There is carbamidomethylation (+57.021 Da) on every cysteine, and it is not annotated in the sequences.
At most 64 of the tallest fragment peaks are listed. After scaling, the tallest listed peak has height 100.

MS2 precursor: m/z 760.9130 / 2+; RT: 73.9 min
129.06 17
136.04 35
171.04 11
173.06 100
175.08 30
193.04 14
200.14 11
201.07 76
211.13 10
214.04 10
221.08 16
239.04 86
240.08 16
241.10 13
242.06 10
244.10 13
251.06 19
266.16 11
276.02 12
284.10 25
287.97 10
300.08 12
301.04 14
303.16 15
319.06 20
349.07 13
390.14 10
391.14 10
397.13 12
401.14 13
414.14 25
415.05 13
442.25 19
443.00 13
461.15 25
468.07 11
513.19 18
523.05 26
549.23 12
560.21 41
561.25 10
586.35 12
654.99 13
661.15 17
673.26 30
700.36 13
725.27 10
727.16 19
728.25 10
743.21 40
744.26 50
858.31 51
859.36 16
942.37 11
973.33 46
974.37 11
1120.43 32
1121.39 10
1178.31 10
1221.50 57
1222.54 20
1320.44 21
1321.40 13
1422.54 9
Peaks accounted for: 173.06 is a(2); 175.08 is y(1); 201.07 is b(2); 244.10 is y(2)-H2O; 300.08 is b(3); 301.04 is y(3)-H2O; 319.06 is y(3); 390.14 is y(4); 401.14 is b(4); 461.15 is y(5); 560.21 is y(6); 561.25 is y(6) isotope; 673.26 is y(7); 744.26 is y(8); 858.31 is y(9); 859.36 is y(9) isotope; 973.33 is y(10); 974.37 is y(10) isotope; 1120.43 is y(11); 1121.39 is y(11) isotope; 1221.50 is y(12); 1222.54 is y(12) isotope; 1320.44 is y(13); 1321.40 is y(13) isotope
Peptide call: TVVTFDNAIVAAGSR (almost certain, 99%)
Formula: C66H109N19O22
Theoretical neutral mass: 1519.7995 Da
Intensity explained: 52%
Bonds covered: 12 of 14
Measured neutral mass: 1519.811 Da
Residues the ladder does not order: T1-V2, G13-S14

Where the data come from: The study covers Vibrio cholerae O1 biovar El Tor str. N16961 and Vibrio phage ICP1_2006_E. Recorded for this sample: strain: ICP1_2006_Dha_E deltaCRISPR deltacas2-3; material: purified ICP1 virions; genotype: PLE-negative host; treatment: infection with ICP1_2006_Dha_E deltaCRISPR deltacas2-3 at MOI 2.5. Enzyme: trypsin. Fragmentation: HCD; instrument: Orbitrap Fusion Lumos. Fragment masses are of low resolution, good to about 0.5 m/z.